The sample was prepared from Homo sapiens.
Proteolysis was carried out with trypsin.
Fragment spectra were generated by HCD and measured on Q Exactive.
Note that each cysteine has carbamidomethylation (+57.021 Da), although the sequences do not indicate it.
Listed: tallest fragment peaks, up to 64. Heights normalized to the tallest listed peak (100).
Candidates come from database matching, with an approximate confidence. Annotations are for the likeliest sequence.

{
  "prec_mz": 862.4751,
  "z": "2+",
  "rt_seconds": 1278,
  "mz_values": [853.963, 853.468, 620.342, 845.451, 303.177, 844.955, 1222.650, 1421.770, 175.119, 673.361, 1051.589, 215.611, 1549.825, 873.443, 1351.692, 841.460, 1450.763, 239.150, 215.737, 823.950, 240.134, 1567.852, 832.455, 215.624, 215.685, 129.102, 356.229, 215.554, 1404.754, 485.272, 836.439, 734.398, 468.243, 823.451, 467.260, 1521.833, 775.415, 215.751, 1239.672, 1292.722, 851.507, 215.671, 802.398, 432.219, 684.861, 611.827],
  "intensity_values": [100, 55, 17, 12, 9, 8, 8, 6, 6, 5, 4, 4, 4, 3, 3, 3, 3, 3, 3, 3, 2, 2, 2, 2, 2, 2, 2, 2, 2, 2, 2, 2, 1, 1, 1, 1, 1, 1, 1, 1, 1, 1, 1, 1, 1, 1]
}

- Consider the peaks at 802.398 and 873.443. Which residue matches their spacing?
  Gap: 71.045 | Match: alanine (A) | Residue mass: 71.037

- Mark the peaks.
  175.119 y1
239.150 b2-18
240.134 b2-17
303.177 y3
356.229 b3
432.219 y4
467.260 b4-18
468.243 b4-17
485.272 b4
611.827 y11-17^2+
620.342 y11^2+
673.361 y6
684.861 y12^2+
734.398 y13^2+
775.415 b14^2+
802.398 y7
851.507 b7
853.468 p-18^2+
853.963 p-17^2+
873.443 y8
1051.589 b9
1222.650 y11-17
1239.672 y11
1292.722 b11
1351.692 y12-17
1404.754 b12-17
1421.770 b12
1450.763 y13-17
1521.833 a14
1549.825 b14

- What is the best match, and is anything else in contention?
  QKVEPLRAELQEGAR
Chance of being right: 99%

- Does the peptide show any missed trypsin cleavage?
  2 left uncut: after K2 and R7.

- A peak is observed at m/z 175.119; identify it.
  The signal at m/z 175.119 corresponds to y1, namely the last residue (R), charge 1+.

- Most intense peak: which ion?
  The m/z 853.963 peak is p-17^2+, meaning the whole peptide after loss of ammonia.

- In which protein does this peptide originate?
  Apolipoprotein A-I (APOA1, P02647), residues 141 to 155.